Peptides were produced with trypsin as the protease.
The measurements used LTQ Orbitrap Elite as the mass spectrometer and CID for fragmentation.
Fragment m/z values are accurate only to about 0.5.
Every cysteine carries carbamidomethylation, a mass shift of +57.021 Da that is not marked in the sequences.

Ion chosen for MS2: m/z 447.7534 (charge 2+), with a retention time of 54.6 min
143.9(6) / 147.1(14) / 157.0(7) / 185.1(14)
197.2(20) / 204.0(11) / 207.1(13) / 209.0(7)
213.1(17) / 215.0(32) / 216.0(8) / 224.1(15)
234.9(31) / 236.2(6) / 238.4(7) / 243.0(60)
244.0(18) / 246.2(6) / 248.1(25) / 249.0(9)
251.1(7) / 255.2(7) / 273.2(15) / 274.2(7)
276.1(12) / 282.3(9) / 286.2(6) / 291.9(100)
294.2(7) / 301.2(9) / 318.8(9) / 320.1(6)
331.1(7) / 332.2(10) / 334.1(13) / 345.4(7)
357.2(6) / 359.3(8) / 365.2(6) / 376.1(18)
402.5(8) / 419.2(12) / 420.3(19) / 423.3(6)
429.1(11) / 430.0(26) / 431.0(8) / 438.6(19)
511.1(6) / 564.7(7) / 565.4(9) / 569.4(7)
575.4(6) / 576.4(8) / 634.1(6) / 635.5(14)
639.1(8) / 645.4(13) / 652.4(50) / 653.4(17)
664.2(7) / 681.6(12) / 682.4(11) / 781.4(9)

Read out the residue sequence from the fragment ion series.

The precursor has m/z 447.7534 and charge 2+, which gives a neutral mass of 893.492 Da.

y series (read from the C-terminus; start 19.018, water plus a proton):
y1 147.1: +128.1 = K/Q
y2 246.2: +99.1 = V
y? 565.4: +319.2 = a gap, perhaps R + Y
y? 652.4: +87.0 = S
y? 781.4: +129.0 = E
Whole peptide (MH+) minus the last y ion: 113.1 = L/I

Combined: LES(319.2 Da)V(K/Q). These steps give only the mass of each gap. Read L as L or I.

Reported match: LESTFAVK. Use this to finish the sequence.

- TFA: calculated 319.153, observed 319.2
The whole peptide comes to 893.486 Da, against 893.492 measured.

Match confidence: very strong
Peak identities: 147.1 [y1]; 246.2 [y2]; 565.4 [y5]; 652.4 [y6]; 781.4 [y7]; 243.0 [b2]; 215.0 [a2]; 438.6 [p-H2O++]; 653.4 [y6 iso1]